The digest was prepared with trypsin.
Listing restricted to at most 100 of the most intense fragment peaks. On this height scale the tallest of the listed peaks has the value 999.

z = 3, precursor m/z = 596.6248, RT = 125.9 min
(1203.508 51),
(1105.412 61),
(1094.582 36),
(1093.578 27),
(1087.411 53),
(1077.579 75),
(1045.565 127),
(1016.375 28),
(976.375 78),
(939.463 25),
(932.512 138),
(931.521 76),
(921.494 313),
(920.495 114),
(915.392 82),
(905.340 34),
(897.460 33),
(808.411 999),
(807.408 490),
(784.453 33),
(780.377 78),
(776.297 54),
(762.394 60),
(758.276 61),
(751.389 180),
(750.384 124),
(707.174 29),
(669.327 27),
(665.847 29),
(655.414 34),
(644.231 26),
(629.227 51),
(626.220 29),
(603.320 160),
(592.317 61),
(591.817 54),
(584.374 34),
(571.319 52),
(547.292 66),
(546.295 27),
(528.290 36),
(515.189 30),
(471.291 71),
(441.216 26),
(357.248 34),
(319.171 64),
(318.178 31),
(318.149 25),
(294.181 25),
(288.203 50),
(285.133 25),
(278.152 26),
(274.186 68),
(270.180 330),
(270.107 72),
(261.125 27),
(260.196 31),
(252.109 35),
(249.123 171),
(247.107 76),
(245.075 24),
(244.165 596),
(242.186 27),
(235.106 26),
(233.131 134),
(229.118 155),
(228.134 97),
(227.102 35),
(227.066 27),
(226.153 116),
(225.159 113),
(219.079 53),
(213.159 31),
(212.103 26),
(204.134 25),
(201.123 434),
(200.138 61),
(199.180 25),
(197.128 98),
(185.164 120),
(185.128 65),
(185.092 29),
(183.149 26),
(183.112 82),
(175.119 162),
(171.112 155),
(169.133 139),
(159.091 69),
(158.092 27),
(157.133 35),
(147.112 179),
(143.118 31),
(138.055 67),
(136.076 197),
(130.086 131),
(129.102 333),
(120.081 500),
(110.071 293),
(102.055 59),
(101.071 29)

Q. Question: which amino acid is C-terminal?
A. The residue is lysine (K).

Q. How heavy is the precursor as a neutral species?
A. First m/z − 1.00728, then × 3: 1786.853 Da.

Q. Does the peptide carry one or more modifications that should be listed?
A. No, nothing to report.

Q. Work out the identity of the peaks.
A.
147.112 y1
244.165 y2
357.248 y3
471.291 y4
584.374 y5
655.414 y6
784.453 y7
931.521 y8
1045.565 y9
591.817 y10^2
780.377 y13^2
229.118 b2
129.102 y1-H2O
130.086 y1-NH3
226.153 y2-H2O
201.123 a2
515.189 internal DDFH
102.055 imm. E
110.071 imm. H
120.081 imm. F
592.317 y10^2 iso1

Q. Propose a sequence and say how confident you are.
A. VEDDFHNFEALNLPK 0.99
Another precursor seems to contribute: LGVIGFGNIGSR (2+), giving b2 171.112, y1 175.119, b3 270.180, y3 319.171, y5 546.295, y6 603.320, y7 750.384, y8 807.408, y9 920.495